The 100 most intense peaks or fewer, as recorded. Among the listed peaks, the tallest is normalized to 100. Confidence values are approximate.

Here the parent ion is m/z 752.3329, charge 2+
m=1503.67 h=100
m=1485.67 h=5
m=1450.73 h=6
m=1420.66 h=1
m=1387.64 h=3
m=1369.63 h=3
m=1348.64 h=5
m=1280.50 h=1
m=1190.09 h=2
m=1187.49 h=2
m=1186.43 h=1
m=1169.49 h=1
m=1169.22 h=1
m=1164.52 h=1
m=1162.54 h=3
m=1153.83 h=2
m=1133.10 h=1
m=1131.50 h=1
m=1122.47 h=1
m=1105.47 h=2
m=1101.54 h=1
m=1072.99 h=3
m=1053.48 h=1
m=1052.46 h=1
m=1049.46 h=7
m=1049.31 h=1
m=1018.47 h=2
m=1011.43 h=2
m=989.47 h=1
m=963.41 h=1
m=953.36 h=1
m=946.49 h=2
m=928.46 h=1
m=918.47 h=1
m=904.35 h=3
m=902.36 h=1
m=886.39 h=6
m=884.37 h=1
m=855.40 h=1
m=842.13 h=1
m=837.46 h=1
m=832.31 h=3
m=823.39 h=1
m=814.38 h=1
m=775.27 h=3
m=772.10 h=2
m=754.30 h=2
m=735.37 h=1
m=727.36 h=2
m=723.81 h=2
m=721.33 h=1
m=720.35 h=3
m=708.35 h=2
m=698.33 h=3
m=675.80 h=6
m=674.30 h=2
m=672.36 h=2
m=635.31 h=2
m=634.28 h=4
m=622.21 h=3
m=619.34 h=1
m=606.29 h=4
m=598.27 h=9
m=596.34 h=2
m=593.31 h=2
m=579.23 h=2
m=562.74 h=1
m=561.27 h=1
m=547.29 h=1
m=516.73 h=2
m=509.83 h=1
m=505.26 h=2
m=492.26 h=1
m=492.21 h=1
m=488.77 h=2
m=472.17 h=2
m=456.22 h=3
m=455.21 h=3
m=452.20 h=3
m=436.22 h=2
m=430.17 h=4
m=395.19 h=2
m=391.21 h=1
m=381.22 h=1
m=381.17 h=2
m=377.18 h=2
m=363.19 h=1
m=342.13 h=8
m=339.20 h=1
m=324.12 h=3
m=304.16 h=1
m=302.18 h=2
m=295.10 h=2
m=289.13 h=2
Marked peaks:
ion	m/z
y3+ +YAK	381.22
y5+ +GC(+57.02)	598.27
y7+ +C(+57.02)K	886.39
y8+ +Y	1049.46
y9+ +I	1162.54
b3+ +(+26.02)-EGE	342.13
b4+ +I	455.21
b8+	963.41
y8-NH3++	516.73
b3-H2O+	324.12
p+	1503.67
Top hit: (+26.02)-EGEIYC(+57.02)KGC(+57.02)YAK (35%)

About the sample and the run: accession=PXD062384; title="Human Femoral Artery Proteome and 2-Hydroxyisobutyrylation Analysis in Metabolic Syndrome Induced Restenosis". Derived from Homo sapiens. The peptides come from proteins digested with trypsin. What were the spectra measured on? timsTOF Pro. Fragment m/z values are singly charged equivalents where a charge could be assigned, and as recorded otherwise.